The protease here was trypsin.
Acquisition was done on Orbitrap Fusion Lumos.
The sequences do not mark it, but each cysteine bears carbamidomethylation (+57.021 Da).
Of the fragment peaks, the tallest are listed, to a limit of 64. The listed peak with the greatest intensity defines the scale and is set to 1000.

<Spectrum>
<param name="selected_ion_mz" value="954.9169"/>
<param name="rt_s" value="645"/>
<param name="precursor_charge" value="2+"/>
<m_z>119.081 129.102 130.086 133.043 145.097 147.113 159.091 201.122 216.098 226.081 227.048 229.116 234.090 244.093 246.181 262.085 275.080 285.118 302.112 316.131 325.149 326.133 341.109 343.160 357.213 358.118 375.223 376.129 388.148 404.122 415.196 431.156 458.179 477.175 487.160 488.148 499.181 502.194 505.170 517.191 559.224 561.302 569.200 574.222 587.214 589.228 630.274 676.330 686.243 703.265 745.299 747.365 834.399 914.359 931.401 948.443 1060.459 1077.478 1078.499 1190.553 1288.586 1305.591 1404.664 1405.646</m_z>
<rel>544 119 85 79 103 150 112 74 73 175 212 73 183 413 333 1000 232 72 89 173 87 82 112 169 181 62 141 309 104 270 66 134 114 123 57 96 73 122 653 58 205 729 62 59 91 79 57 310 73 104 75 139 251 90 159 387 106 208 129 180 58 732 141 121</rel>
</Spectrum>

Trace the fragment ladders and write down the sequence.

Precursor m/z = 954.9169, charge = 2+, neutral mass = 1907.819 Da.

y series read C-terminus first; origin at water plus a proton (19.018):
y1 147.113: +128.095 = K
y2 246.181: +99.068 = V
y3 375.223: +129.042 = E
y4 561.302: +186.079 = W
y5 676.330: +115.028 = D
y6 747.365: +71.035 = A
y7 834.399: +87.034 = S
y8 948.443: +114.044 = N
y9 1077.478: +129.035 = E
y10 1190.553: +113.075 = L/I
y11 1305.591: +115.038 = D
y12 1404.664: +99.073 = V
MH+ exceeds the last y ion by 504.16, corresponding to a gap (residues unknown)

b ions in order from the N-terminus, measured from a proton (1.007):
b2 262.085: +261.078 = a mass that would fit C(+57.02) + T, or M(+15.99) + N
b3 376.129: +114.044 = N
b4 505.170: +129.041 = E

From these steps alone: (261.078 Da)NEVDLENSADWEVK. Each L may be isoleucine.

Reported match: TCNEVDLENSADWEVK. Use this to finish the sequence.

TC(cam) accounts for the 261.078 gap (calc. 261.078).
The whole peptide comes to 1907.821 Da, against 1907.819 measured.

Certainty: 0.99
Fragment ions: y1-H2O = 129.102, y1-NH3 = 130.086, immonium C(cam) = 133.043, y1 = 147.113, immonium W = 159.091, internal-EV-CO = 201.122, internal-NE-CO = 216.098, internal-NE-H2O = 226.081, internal-EV = 229.116, a2 = 234.090, internal-NE = 244.093, y2 = 246.181, b2 = 262.085, internal-CN = 275.080, internal-DW = 302.112, internal-WE = 316.131, internal-NEV-H2O = 325.149, internal-NEV = 343.160, y3-H2O = 357.213, b3-H2O = 358.118, y3 = 375.223, b3 = 376.129, internal-NSAD = 388.148, internal-CNE = 404.122, internal-WEV = 415.196, internal-DWE = 431.156, a4 = 477.175, b4-H2O = 487.160, b4-NH3 = 488.148, internal-ADWE = 502.194, b4 = 505.170, y4 = 561.302, b5-NH3 = 587.214, y5 = 676.330, y6 = 747.365, y7 = 834.399, y8 = 948.443, y9-NH3 = 1060.459, y9 = 1077.478, y10 = 1190.553, y11 = 1305.591, y12 = 1404.664